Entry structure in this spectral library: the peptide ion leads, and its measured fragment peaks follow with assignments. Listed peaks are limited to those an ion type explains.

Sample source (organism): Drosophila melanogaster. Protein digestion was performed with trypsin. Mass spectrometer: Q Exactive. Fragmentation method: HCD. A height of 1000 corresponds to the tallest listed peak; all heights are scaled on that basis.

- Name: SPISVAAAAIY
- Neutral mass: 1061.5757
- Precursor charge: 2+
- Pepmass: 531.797
M/Z | rel. int. | Annotation
:-: | :-: | :-:
750.4197 | 102 | b9-H2O
697.3864 | 222 | b8
679.3774 | 195 | b8-H2O
626.3498 | 218 | b7
608.3414 | 118 | b7-H2O
555.3124 | 142 | b6
539.3193 | 78 | int PISVAA
537.3031 | 85 | b6-H2O
468.2802 | 75 | int PISVA
466.2653 | 167 | b5-H2O
397.2423 | 98 | int PISV
367.1971 | 130 | b4-H2O
298.1760 | 172 | b3
295.1654 | 132 | y2
280.1646 | 119 | b3-H2O
258.1440 | 57 | int SVA
185.0911 | 75 | b2
182.0812 | 1000 | y1
136.0757 | 764 | Y immonium
P(correct): 99%